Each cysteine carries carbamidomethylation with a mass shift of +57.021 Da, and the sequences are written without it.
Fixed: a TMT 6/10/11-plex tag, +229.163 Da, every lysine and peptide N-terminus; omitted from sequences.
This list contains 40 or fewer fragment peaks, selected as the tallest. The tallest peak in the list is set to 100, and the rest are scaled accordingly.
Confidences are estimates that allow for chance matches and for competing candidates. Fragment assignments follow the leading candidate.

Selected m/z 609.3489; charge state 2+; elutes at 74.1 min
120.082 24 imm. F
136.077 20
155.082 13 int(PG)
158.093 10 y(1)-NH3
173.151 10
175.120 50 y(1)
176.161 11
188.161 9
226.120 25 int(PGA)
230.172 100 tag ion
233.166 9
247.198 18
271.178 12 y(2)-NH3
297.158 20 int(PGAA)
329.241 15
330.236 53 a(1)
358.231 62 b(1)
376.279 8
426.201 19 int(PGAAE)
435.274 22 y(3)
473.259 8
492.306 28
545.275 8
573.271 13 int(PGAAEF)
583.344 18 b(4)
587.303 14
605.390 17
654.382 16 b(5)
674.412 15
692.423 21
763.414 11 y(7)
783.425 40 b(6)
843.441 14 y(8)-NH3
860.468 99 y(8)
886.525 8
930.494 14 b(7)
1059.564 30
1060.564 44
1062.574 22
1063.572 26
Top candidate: QPGAAEFLR
ID confidence: 99%
Mods: only the fixed ones
Chemical formula: C52[13C]4H89N14[15N]O15
Precursor mass error: +5.4 ppm
Intensity explained: 65%
Bonds covered: 7 of 8
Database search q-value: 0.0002
From protein: Transcriptional regulator, MerR family (Dhaf_1083, B8FZR9)
Taxon: Desulfitobacterium hafniense
Observed mass: 1216.683 Da
Stretches of unproven order: G3-A4

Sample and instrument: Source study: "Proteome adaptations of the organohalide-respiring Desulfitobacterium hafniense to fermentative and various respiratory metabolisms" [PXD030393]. Organism(s): Desulfitobacterium hafniense DCB-2. Sample details: strain: DCB-2; material: cells; extract: OFF-Gel peptide fraction; fraction: 07. Digestion of the proteins employed trypsin. MS instrument: Orbitrap Fusion Lumos | fragmentation: HCD.